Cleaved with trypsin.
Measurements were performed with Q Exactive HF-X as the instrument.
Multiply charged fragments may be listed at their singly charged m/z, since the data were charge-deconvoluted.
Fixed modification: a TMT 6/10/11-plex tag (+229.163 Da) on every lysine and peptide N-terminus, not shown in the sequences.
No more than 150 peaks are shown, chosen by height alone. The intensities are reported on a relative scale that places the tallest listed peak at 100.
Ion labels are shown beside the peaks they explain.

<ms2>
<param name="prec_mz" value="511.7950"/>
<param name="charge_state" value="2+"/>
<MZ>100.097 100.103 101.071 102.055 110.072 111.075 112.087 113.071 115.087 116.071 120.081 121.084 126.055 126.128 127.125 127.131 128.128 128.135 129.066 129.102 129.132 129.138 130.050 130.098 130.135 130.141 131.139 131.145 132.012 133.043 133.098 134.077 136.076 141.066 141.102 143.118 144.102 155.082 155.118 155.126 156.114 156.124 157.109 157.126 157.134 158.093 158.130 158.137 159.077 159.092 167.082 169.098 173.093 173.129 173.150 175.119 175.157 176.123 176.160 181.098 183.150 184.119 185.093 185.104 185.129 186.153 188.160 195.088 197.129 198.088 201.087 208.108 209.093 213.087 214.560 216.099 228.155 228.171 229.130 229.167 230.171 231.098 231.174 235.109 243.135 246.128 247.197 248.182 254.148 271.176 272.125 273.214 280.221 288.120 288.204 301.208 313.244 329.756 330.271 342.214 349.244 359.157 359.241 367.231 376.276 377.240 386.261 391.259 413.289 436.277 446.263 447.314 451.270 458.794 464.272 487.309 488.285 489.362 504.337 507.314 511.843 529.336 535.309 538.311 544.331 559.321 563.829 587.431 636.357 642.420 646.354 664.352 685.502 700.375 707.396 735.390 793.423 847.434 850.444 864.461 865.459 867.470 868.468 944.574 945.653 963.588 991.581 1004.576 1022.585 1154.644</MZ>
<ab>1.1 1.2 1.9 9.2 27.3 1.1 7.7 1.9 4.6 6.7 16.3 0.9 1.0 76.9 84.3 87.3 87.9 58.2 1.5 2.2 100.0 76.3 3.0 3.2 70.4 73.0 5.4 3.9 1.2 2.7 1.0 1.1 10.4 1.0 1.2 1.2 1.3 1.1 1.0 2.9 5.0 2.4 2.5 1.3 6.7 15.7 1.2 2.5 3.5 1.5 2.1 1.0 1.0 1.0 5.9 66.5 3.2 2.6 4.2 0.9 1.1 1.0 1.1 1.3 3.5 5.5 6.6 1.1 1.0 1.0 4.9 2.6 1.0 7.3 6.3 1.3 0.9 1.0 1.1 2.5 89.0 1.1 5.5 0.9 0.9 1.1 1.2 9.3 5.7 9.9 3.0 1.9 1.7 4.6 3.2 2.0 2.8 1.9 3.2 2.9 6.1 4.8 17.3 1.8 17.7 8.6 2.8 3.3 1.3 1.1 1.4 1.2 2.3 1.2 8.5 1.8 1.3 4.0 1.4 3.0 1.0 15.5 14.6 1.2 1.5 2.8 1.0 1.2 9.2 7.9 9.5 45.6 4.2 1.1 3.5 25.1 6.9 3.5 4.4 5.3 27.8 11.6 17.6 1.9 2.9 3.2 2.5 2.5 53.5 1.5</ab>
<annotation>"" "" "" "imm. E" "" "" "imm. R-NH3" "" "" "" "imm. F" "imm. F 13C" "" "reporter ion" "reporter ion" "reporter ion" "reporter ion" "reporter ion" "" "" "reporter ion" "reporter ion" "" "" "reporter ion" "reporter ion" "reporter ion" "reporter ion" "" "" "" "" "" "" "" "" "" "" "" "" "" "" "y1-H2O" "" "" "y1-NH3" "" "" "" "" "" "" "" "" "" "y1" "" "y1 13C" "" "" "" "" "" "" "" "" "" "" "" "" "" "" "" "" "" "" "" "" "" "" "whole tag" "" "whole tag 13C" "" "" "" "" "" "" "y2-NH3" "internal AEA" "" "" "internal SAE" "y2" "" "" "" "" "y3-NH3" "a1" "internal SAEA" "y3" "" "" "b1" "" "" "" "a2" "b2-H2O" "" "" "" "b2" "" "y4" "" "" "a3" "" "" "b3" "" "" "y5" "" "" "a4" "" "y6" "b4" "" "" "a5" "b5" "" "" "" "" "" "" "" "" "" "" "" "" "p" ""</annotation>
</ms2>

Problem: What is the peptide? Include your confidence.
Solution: FSAEALR
How sure: high, 98%

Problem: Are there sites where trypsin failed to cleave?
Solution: Zero missed sites.

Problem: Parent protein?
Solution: Beta-galactoside alpha-2,6-sialyltransferase 1 (ST6GAL1, P15907), residues 135 to 141.